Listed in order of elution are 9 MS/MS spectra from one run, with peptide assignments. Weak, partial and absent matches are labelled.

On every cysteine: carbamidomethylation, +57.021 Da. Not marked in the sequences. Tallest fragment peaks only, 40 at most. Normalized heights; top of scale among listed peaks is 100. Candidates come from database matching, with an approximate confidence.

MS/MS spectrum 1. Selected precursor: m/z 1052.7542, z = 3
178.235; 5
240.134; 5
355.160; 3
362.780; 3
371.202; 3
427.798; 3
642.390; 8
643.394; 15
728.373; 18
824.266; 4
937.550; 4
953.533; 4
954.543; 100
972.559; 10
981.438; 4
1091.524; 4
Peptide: EKDTDSTGS(ph)PDRDGMQPS(ph)PHEPPYHSK at M+1, probability 25%; alternatively EKDTDS(ph)TGSPDRDGMQPS(ph)PHEPPYHSK at M+1, probability 10%; alternatively EKDT(ph)DSTGSPDRDGMQPS(ph)PHEPPYHSK at M+1, probability 5%; alternatively EKDTDST(ph)GSPDRDGMQPS(ph)PHEPPYHSK at M+1, probability 5%
The doubt is over which residue is modified.
What each peak is (best match): 240.134 b2-H2O+ | 355.160 b3-H2O+ | 371.202 y3+ | 728.373 y6+ | 1091.524 y9+

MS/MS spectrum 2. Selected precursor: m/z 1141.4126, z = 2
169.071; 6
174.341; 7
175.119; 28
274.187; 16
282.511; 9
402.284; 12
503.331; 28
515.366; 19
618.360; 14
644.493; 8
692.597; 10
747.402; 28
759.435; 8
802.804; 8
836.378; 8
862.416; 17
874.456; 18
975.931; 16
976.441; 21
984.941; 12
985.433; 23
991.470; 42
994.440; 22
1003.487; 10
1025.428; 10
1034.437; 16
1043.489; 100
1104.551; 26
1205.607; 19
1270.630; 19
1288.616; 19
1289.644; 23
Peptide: GS(ph)TES(ph)CNT(ph)TTEDEDLKVR, probability 30%; alternatively GST(ph)ES(ph)CNT(ph)TTEDEDLKVR, probability 20%; alternatively GS(ph)T(ph)ES(ph)CNTTTEDEDLKVR, probability 20%; alternatively GS(ph)T(ph)ESCNT(ph)TTEDEDLKVR, probability 15%
The doubt is over which residue is modified.
What each peak is (best match): 175.119 y1+ | 274.187 y2+ | 402.284 y3+ | 515.366 y4+ | 759.435 y6+ | 874.456 y7+ | 1104.551 y9+ | 1205.607 y10+

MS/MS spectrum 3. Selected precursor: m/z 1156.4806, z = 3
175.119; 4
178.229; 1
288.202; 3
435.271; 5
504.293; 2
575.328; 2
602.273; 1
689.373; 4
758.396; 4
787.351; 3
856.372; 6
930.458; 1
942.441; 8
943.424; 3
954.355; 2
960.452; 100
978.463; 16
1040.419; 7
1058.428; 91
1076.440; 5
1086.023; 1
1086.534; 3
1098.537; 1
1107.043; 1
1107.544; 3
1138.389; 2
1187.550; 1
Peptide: unknown

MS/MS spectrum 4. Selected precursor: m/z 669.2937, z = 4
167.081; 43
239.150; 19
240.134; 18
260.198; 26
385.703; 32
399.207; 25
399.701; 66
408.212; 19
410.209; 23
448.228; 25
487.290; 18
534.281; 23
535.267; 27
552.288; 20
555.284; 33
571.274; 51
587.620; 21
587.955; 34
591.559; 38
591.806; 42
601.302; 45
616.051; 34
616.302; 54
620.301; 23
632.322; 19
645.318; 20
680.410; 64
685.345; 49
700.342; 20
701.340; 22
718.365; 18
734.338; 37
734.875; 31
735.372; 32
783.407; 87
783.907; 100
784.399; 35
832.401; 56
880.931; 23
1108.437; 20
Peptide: QKHSAPS(ph)PPVS(ph)VGS(ph)EEHPHSVLK, probability 85%
Chemical formula: C106H171N32O43P3
Calculated mass: 2673.1391 Da
Intensity explained: 30%
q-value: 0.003
What each peak is: 239.150 b2-H2O+ | 240.134 b2-NH3+ | 260.198 y2+ | 408.212 b8-H3PO4++ | 534.281 b5-H2O+ | 535.267 b5-NH3+ | 552.288 b5+ | 601.302 y11-H3PO4++ | 632.322 b6-NH3+ | 680.410 y6+ | 718.365 b7-H3PO4+ | 734.338 y13-H3PO4++ | 832.401 y15-H3PO4++ | 880.931 y16-H3PO4++

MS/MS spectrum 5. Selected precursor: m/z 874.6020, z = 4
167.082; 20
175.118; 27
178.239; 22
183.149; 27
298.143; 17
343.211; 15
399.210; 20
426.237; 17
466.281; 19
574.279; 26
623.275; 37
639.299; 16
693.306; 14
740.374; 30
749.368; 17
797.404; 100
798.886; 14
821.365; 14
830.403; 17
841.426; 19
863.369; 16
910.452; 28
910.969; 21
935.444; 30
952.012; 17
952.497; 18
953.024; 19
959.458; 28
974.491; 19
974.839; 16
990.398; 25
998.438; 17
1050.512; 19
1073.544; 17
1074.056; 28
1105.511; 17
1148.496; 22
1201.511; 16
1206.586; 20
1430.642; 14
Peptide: MDNEDKQETQS(ph)PTMSPLAS(ph)PPSS(ph)PPHYQR, probability 20%; alternatively MDNEDKQETQSPTMS(ph)PLAS(ph)PPSS(ph)PPHYQR, probability 15%; alternatively MDNEDKQETQS(ph)PTMS(ph)PLASPPSS(ph)PPHYQR, probability 5%
The doubt is over which residue is modified.
What each peak is (best match): 175.118 y1+ | 399.210 y6++ | 574.279 y10-H3PO4++ | 623.275 y10++ | 693.306 y12-H3PO4++ | 797.404 y6+ | 990.398 b8+ | 1050.512 y9-H3PO4+ | 1148.496 y9+

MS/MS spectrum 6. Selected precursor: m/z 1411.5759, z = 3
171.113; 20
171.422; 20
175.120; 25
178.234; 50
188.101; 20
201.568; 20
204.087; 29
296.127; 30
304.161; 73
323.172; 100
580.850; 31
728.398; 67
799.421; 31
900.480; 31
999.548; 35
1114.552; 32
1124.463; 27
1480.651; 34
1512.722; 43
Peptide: ES(ph)PPQPPADDGAEEPGSETSDAKS(ph)T(ph)PTAEDVTAPLVDER, probability 10%; alternatively ES(ph)PPQPPADDGAEEPGSETSDAKST(ph)PT(ph)AEDVTAPLVDER, probability 5%; alternatively ES(ph)PPQPPADDGAEEPGS(ph)ETSDAKST(ph)PTAEDVTAPLVDER, probability 5%; alternatively ES(ph)PPQPPADDGAEEPGSETS(ph)DAKST(ph)PTAEDVTAPLVDER, probability 5%
The doubt is over which residue is modified.
What each peak is (best match): 175.120 y1+ | 296.127 b3-H3PO4+ | 304.161 y2+ | 323.172 int. PPQ | 728.398 y6+ | 799.421 y7+ | 900.480 y8+ | 999.548 y9+

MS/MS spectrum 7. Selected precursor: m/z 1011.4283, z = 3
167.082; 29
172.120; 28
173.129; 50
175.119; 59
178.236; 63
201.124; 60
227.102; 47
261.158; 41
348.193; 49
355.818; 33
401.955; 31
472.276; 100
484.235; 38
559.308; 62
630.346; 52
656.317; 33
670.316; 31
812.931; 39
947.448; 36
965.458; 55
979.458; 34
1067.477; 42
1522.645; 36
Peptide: SLFLEQSSAGQYTNS(ph)DEEDGYASPEVK at M+1, probability 25%; alternatively SLFLEQSSAGQYT(ph)NSDEEDGYASPEVK at M+1, probability 10%; alternatively SLFLEQSSAGQYT(ph)N(deam)SDEEDGYASPEVK, probability 5%; alternatively SLFLEQS(ph)SAGQYTNSDEEDGYASPEVK at M+1, probability 5%
What each peak is (best match): 173.129 a2+ | 201.124 b2+ | 227.102 int. PE | 261.158 int. LF | 348.193 b3+ | 472.276 y4+ | 559.308 y5+ | 630.346 y6+ | 947.448 y9-H2O+ | 965.458 y9+

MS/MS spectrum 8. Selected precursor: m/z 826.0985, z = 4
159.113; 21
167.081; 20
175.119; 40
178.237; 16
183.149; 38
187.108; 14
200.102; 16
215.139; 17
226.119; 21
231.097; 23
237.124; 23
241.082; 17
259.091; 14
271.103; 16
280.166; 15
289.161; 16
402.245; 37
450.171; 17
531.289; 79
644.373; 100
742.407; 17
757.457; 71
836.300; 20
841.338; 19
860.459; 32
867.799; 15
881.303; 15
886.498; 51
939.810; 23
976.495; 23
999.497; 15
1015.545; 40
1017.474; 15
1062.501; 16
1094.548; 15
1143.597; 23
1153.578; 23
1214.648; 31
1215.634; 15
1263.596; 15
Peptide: SVVNS(ph)PHHS(ph)TQS(ph)DTCPLAQEEILEINR, probability 15%; alternatively SVVNS(ph)PHHSTQS(ph)DT(ph)CPLAQEEILEINR, probability 15%; alternatively SVVNS(ph)PHHS(ph)TQSDT(ph)CPLAQEEILEINR, probability 15%; alternatively SVVNS(ph)PHHST(ph)QS(ph)DTCPLAQEEILEINR, probability 10%
The doubt is over which residue is modified.
What each peak is (best match): 159.113 a2+ | 175.119 y1+ | 187.108 b2+ | 200.102 int. AQ | 231.097 int. EE-CO | 241.082 int. EE-H2O | 259.091 int. EE | 289.161 y2+ | 402.245 y3+ | 531.289 y4+ | 644.373 y5+ | 757.457 y6+ | 886.498 y7+ | 1015.545 y8+ | 1143.597 y9+ | 1214.648 y10+

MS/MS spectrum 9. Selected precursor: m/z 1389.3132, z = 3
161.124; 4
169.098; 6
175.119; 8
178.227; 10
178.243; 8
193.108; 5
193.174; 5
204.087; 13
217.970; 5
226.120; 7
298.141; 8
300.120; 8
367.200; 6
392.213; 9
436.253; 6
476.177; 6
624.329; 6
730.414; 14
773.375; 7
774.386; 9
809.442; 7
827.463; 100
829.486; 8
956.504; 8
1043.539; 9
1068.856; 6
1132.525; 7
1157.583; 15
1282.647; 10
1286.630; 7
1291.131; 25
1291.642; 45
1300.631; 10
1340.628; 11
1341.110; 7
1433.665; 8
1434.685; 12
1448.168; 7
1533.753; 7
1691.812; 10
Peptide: GSSDSLDSLS(ph)PRTEAVS(ph)PTVSQLSAVFENSEPPGALTSGK at M+1, probability 10%; alternatively GSSDS(ph)LDSLSPRTEAVS(ph)PTVSQLSAVFENSEPPGALTSGK at M+1, probability 10%; alternatively GSS(ph)DSLDSLSPRTEAVS(ph)PTVSQLSAVFENSEPPGALTSGK at M+1, probability 10%; alternatively GS(ph)SDSLDSLSPRTEAVS(ph)PTVSQLSAVFENSEPPGALTSGK at M+1, probability 5%
The doubt is over which residue is modified.
What each peak is (best match): 226.120 int. PGA | 392.213 y4+ | 436.253 int. PPGAL | 730.414 y8+ | 809.442 y9-H2O+ | 827.463 y9+ | 956.504 y10+ | 1043.539 y11+ | 1132.525 b22-H3PO4++ | 1157.583 y12+ | 1286.630 y13+ | 1291.642 y25++ | 1433.665 y14+

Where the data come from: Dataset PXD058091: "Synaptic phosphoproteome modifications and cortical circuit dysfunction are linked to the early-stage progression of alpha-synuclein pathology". Source species: Mus musculus. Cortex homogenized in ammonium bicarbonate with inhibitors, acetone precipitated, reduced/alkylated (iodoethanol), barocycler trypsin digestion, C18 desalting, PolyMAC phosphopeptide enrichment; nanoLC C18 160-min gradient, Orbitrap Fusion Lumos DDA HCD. Experimental condition: strain: C57; material: sensorimotor cortex homogenate; treatment: monomeric alpha-synuclein (control); time: 3 months post-injection; extract: phosphopeptide enrichment (PolyMAC). enzyme=trypsin. Which instrument and fragmentation? Orbitrap Fusion Lumos and HCD.